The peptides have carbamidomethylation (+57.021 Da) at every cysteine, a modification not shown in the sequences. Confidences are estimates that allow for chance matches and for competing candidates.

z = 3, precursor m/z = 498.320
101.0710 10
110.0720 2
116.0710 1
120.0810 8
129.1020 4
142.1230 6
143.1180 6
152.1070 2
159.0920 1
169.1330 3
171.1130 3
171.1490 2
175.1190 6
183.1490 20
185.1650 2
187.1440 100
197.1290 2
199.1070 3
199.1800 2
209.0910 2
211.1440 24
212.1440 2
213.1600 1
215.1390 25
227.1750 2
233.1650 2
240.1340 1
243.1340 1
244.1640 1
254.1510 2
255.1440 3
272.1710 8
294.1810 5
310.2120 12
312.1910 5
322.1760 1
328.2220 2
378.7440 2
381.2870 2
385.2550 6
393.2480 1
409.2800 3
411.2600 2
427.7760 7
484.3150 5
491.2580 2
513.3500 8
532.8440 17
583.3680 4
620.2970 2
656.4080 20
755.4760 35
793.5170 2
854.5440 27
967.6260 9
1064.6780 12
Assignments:
* 175.1190 = y1 +R
* 272.1710 = y2 +P
* 385.2550 = y3 +L
* 513.3500 = y4 +K
* 656.4080 = y5 +E(+14.02)
* 755.4760 = y6 +V
* 854.5440 = y7 +V
* 427.7760 = y7(2+)
* 967.6260 = y8 +L
* 484.3150 = y8(2+)
* 1064.6780 = y9 +P
* 532.8440 = y9(2+)
* 583.3680 = y10(2+) +T
* 215.1390 = b2 +TL
* 328.2220 = b3 +L
* 255.1440 = y2-17
* 197.1290 = b2-18
* 310.2120 = b3-18
* 411.2600 = b4-18
* 187.1440 = a2
* 171.1130 = int(TP-28)
* 183.1490 = int(PL-28)
* 185.1650 = int(LV-28)
* 199.1070 = int(TP)
* 199.1800 = int(LL-28)
* 211.1440 = int(PL)
* 213.1600 = int(LV)
* 227.1750 = int(LL)
* 243.1340 = int(VE(+14.02))
* 294.1810 = int(LTP-18)
* 312.1910 = int(LTP)
* 409.2800 = int(PLVV)
Match: TLLTPLVVE(+14.02)KLPR
Certainty: 90%
Mods: methylation on E9
Calculated monoisotopic mass: 1491.9389 Da
Intensity explained: 85%
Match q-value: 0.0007
From protein: Ribosomal protein L14 (NCU00634, Q7SI18)
Protein's organism: Neurospora crassa
Neutral mass: 1491.938 Da

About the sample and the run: The sample originates from Neurospora crassa. Recorded for this sample: strain: FGSC 2489; genotype: wild type; medium: Vogel's salts, pre-grown on 2% sucrose; treatment: glucomannodextrins; dose: 2 mM; time: 2 minute. Protease: trypsin. Instrument | Q Exactive.